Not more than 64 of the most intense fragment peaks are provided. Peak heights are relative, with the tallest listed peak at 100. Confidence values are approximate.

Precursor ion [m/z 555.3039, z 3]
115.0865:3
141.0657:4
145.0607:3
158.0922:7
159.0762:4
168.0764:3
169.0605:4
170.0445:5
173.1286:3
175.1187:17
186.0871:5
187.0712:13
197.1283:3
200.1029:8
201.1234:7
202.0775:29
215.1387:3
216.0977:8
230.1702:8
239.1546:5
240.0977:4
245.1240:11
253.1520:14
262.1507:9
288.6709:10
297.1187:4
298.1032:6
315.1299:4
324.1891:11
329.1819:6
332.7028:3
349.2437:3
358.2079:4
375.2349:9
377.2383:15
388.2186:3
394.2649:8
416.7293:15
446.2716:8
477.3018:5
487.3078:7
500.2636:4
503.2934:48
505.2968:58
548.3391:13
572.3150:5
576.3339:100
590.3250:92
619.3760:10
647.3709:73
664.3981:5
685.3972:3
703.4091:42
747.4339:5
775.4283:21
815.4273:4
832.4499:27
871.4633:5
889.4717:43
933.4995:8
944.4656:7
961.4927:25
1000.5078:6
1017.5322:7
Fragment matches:
| m/z | ion |
|---|---|
| 576.3339 | b3 |
| 590.3250 | y6 |
| 647.3709 | b4 |
| 505.2968 | b2 |
| 503.2934 | y5 |
| 889.4717 | y9 |
| 703.4091 | y7 |
| 832.4499 | b6 |
| 961.4927 | b7 |
| 775.4283 | b5 |
| 175.1187 | y1 |
| 416.7293 | y8(2+) |
| 377.2383 | b1 |
| 548.3391 | a3 |
| 187.0712 | GE internal |
| 245.1240 | y2-17 |
| 619.3760 | a4 |
| 262.1507 | y2 |
| 375.2349 | y3 |
| 933.4995 | a7 |
| 230.1702 | tag ion |
| 216.0977 | SGA internal |
| 200.1029 | QA internal |
| 446.2716 | y4 |
| 158.0922 | y1-17 |
| 1017.5322 | y10 |
| 201.1234 | LS internal |
| 944.4656 | b7-17 |
| 1000.5078 | y10-17 |
| 329.1819 | LSGA internal |
| 572.3150 | y6-18 |
| 747.4339 | a5 |
| 186.0871 | QG internal |
| 871.4633 | y9-18 |
| 477.3018 | a2 |
| 159.0762 | GE-28 internal |
| 169.0605 | GE-18 internal |
| 358.2079 | y3-17 |
| 315.1299 | QGE internal |
| 500.2636 | y10-18(2+) |
| 297.1187 | QGE-18 internal |
| 815.4273 | b6-17 |
| 349.2437 | a1 |
| 145.0607 | SG internal |
| 685.3972 | y7-18 |
| 173.1286 | LS-28 internal |
Putative peptide: [TMT6plex]-FQAAQGELSGALSR (99%)
PTMs: a TMT 6/10/11-plex tag on the N-terminus
Intensity explained: 86%
Observed mass: 1662.890 Da

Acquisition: The sample material stems from Chryseobacterium sp. P567. Recorded for this sample: strain: WX1; material: cells; time: 24 h; medium: doxycycline degradation medium. Enzyme used for proteolysis: trypsin. These are HCD spectra acquired on Orbitrap Exploris 480.